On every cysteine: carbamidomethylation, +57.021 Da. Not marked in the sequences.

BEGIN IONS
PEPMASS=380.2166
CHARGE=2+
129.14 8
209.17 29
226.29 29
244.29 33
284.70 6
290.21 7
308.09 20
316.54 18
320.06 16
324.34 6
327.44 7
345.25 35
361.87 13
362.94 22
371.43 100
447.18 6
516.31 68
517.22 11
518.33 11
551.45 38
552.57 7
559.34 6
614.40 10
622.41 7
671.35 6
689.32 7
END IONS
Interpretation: HAVAHPK
Assignment confidence: 0.98
PTMs: none; Intensity explained: 68%; Bond coverage: 4 of 6; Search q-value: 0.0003; Precursor neutral mass: 758.419 Da; Stretches of unproven order: A4-H5, P6-K7
Fragment assignments:
244.29  y2
551.45  y5
622.41  y6
209.17  b2
308.09  b3
516.31  b5
129.14  y1-H2O
226.29  y2-H2O
290.21  b3-H2O
371.43  prec-H2O^2
517.22  b5 13C
552.57  y5 13C

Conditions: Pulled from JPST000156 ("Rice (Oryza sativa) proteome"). The sample was obtained from Oryza sativa. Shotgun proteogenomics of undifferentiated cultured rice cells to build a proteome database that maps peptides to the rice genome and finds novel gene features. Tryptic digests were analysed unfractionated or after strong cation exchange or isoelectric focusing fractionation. Sample conditions: material: undifferentiated cultured cells; extract: tryptic digest. The sample was digested using trypsin. Tandem mass spectra were obtained on LTQ Orbitrap. Fragments were measured at unit resolution, so match them within 0.5 m/z.